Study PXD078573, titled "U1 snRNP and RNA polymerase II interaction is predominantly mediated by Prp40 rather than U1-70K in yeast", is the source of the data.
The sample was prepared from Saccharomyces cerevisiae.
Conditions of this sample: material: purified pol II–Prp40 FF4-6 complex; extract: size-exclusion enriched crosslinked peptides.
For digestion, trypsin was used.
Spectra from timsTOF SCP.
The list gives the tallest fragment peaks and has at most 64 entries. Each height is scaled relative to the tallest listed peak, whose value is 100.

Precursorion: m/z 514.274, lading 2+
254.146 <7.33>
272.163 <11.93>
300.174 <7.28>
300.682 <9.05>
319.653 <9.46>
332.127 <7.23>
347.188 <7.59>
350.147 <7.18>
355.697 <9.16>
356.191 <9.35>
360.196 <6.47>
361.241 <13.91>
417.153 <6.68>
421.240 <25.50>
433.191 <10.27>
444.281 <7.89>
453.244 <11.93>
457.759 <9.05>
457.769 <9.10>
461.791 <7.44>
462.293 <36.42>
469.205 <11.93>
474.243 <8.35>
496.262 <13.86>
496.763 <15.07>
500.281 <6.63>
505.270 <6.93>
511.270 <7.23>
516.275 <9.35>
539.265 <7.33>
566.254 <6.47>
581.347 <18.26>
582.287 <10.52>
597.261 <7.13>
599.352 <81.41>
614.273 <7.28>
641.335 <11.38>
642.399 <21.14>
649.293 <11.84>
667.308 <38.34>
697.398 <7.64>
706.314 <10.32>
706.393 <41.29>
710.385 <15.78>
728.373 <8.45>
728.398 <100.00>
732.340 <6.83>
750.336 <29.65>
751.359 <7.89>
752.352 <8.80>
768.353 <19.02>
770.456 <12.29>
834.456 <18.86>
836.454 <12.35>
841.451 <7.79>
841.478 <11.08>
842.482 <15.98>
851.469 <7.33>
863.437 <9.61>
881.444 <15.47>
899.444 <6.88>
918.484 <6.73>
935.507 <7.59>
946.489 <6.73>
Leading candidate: (fo)-SAIEHTTLK [0.85]
PTMs: formylation on the N-terminus
Chemical formula: C44H74N12O16
Intensity explained: 55%
Bond coverage: 7 of 8
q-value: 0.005
Measured neutral mass: 1026.533 Da
Stretches of unproven order: S1-A2
Peak labels: y6 (728.398), y5 (599.352), b6 (667.308), y4 (462.293), b7-H2O (750.336), y7++ (421.240), b7 (768.353), y5-H2O (581.347), y6-H2O (710.385), b8 (881.444), y3 (361.241), a3 (272.163), internal-HTTL (453.244), internal-EHTT (469.205), b6-H2O (649.293), y7 (841.478), b8-H2O (863.437), y6-NH3++ (356.191), y6-H2O++ (355.697), y4-H2O (444.281), y5++ (300.174), prec-H2O++ (505.270), b5 (566.254)